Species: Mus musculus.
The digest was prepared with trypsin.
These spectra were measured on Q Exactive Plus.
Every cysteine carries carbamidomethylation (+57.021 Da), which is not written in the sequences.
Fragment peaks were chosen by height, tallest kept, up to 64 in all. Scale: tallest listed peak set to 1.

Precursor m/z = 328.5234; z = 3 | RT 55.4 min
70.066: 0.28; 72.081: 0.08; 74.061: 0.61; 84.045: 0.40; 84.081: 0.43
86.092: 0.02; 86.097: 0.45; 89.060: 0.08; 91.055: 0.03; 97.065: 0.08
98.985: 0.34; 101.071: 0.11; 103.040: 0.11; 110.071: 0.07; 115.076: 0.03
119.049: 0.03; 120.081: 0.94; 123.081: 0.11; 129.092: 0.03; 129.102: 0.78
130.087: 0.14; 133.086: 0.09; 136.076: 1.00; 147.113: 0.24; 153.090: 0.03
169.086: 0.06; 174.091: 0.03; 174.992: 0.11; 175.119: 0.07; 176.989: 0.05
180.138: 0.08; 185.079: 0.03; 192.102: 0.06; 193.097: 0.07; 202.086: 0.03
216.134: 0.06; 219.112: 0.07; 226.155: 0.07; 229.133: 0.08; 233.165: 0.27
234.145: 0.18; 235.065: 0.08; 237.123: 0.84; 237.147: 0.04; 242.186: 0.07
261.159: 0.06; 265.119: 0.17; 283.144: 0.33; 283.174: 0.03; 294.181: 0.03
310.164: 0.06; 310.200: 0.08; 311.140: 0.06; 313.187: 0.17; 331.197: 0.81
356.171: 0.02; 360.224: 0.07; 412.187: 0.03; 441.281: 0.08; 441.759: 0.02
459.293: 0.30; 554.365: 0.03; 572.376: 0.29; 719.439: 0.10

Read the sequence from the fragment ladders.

Taking the precursor at m/z 328.5234 with its charge of 3+, we get a neutral mass of 982.548 Da.

y ladder, read from the C-terminal end, beginning with water plus a proton (19.018):
y1 147.113: +128.095 = K
y2 234.145: +87.032 = S
y3 331.197: +97.052 = P
y4 459.293: +128.096 = K
y5 572.376: +113.083 = L/I
y6 719.439: +147.063 = F
Final y -> MH+: 264.12 = a gap that fits T + Y (order open)

Start at 1.007 (a proton) and follow the b series from the N-terminus:
b2 265.119: +264.112 = a gap that fits T + Y (order open)
b3 412.187: +147.068 = F

Together the steps give [gap 264.112]FLKPSK, with each open stretch written as its mass. I and L are not distinguished.

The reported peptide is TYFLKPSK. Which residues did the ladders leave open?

TY weighs 264.111, for the gap of 264.112.
Calculated mass 982.549 Da; observed 982.548 Da.

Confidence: high, 99%
Fragment ions:
Y immonium	136.076
F immonium	120.081
a2	237.123
y3	331.197
y1-H2O	129.102
y1^2	74.061
L/I immonium	86.097
K-NH3 immonium	84.081
int YF-CO	283.144
y4	459.293
y5	572.376
P immonium	70.066
int FL-CO	233.165
y1	147.113
y2	234.145
b2	265.119
y3-H2O	313.187
y1-NH3	130.087
y6	719.439
y4-H2O	441.281
int LK	242.186
y6^2	360.224
int KP	226.155
int YF	311.140
y2-H2O	216.134
int FL	261.159
y5-H2O	554.365
b3	412.187
y7^2	441.759